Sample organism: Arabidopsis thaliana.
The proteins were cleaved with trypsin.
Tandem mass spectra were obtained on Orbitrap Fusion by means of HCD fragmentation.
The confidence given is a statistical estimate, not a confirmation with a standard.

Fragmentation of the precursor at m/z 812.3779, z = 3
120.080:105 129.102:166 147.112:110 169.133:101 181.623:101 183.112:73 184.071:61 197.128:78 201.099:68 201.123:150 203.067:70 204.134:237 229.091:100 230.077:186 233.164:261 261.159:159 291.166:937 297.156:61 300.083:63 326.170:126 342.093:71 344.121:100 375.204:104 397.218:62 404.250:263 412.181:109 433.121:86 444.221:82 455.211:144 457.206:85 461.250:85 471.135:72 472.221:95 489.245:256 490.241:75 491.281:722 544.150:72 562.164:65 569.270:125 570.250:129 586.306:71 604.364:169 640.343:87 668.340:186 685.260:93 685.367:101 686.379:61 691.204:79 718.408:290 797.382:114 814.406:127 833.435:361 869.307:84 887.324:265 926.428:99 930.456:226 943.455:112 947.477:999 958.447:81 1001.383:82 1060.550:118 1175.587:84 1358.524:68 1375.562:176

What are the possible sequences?
LFNNPVEEDDSDINDNISISGK (confidence 0.99)

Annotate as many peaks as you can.
m/z 147.11: y1
m/z 204.13: y2
m/z 291.17: y3
m/z 404.25: y4
m/z 491.28: y5
m/z 604.36: y6
m/z 718.41: y7
m/z 833.44: y8
m/z 947.48: y9
m/z 1175.59: y11
m/z 261.16: b2
m/z 375.20: b3
m/z 489.25: b4
m/z 685.37: b6
m/z 814.41: b7
m/z 943.46: b8
m/z 1375.56: b12
m/z 129.10: y1-H2O
m/z 930.46: y9-NH3
m/z 472.22: b4-NH3
m/z 569.27: b5-NH3
m/z 668.34: b6-NH3
m/z 797.38: b7-NH3
m/z 926.43: b8-NH3
m/z 1358.52: b12-NH3
m/z 233.16: a2
m/z 461.25: a4
m/z 169.13: internal PV-CO
m/z 183.11: internal IS-H2O
m/z 197.13: internal PV
m/z 201.10: internal NN-CO
m/z 201.12: internal IS
m/z 203.07: internal DS
m/z 229.09: internal NN
m/z 230.08: internal ND
m/z 326.17: internal PVE
m/z 344.12: internal NDN
m/z 433.12: internal DDSD
m/z 455.21: internal PVEE
m/z 457.21: internal INDN
m/z 120.08: immonium F

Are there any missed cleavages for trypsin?
None present.

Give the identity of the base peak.
The signal at m/z 947.477 is annotated y9: the last 9 residues (NDNISISGK), charge 1+.

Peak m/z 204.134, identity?
What appears at m/z 204.134 is y2, namely the last 2 residues (GK), charge 1+.

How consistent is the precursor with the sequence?
Computed m/z 812.3785, giving -0.7 ppm error.